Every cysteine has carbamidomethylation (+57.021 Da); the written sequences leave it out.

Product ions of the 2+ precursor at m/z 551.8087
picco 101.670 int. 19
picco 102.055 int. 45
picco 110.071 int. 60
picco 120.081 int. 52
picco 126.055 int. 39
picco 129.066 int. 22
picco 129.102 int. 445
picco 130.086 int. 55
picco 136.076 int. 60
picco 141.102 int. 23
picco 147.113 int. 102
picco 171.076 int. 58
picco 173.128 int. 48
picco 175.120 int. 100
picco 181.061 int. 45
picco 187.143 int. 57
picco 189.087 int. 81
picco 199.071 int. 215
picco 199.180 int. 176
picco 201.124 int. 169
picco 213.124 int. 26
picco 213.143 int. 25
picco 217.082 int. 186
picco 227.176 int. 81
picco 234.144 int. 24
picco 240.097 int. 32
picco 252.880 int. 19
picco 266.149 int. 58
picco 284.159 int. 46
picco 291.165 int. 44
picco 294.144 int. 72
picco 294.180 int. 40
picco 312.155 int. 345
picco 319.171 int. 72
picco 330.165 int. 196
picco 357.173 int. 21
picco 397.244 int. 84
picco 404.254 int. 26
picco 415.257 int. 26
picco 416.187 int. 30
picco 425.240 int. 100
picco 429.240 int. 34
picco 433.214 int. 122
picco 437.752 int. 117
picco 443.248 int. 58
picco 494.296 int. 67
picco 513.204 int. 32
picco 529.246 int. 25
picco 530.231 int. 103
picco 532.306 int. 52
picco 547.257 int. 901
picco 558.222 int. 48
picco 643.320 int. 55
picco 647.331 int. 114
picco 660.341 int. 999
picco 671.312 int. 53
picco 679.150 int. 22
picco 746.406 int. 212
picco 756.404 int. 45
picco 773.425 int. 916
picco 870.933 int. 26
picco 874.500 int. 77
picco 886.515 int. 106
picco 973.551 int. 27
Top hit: DLKVDQLGSK 90%
Error: -0.1 ppm
Matched intensity: 20%
Bonds covered: 9 of 9
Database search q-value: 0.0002
From protein: Uncharacterized protein C6orf47 homolog (D17h6s53e, Q9Z1R4)
Protein positions: 76-85
Organism: Mus musculus
Stretches of unproven order: none
Fragment matches: y1-H2O = 129.102, y1-NH3 = 130.086, y1 = 147.113, a2 = 201.124, y2 = 234.144, y3 = 291.165, y4 = 404.254, y8-NH3^2 = 429.240, y8^2 = 437.752, y9^2 = 494.296, y5 = 532.306, y6 = 647.331, y7 = 746.406, y8 = 874.500
Another precursor seems to contribute: ESILINNGSR (2+, m/z 551.80): y1 = 175.120, b2 = 217.082, y3 = 319.171, b3 = 330.165, y4 = 433.214, b4 = 443.248, y5 = 547.257, y6 = 660.341, y7 = 773.425, y8 = 886.515

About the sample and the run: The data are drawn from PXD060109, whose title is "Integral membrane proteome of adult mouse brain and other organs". The sample is from Mus musculus. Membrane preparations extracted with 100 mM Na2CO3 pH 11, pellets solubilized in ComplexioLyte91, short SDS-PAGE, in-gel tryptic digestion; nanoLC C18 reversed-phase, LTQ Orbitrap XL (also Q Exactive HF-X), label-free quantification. Digested with trypsin.